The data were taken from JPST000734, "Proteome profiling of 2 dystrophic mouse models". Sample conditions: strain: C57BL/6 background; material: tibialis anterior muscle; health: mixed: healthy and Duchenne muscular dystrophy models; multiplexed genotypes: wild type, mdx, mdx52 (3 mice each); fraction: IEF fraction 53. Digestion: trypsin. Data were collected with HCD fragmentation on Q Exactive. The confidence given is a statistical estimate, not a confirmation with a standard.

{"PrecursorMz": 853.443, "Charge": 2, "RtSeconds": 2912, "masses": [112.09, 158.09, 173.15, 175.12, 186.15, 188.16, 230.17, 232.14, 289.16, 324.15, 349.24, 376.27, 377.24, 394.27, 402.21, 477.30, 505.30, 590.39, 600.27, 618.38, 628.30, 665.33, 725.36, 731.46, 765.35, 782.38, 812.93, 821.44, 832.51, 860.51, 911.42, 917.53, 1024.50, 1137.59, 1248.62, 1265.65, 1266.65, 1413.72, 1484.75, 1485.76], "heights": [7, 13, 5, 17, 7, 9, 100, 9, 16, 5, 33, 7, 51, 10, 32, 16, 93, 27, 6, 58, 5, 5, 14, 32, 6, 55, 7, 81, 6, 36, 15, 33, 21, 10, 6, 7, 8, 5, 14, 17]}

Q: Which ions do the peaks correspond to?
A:
112.09  immonium R-NH3
158.09  y1-NH3
175.12  y1
230.17  intact tag
232.14  y2
324.15  internal PPE
349.24  a1
377.24  b1
402.21  y4-CH4SO
477.30  a2
505.30  b2
590.39  a3
618.38  b3
628.30  y6-CH4SO
665.33  y12++
725.36  y7-CH4SO
731.46  b4
782.38  y8-CH4SO
821.44  parent-CH4SO++
832.51  a5
860.51  b5
911.42  y9-CH4SO
917.53  b6
1024.50  y10-CH4SO
1137.59  y11-CH4SO
1265.65  y12-CH4SO
1266.65  y12-CH4SO M+1

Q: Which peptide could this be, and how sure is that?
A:
1. [TMT6plex]-FQILEGPPESM[Oxidation]GR (0.99)

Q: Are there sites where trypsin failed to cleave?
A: None present.

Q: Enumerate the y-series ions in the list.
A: y1, y2 and y12.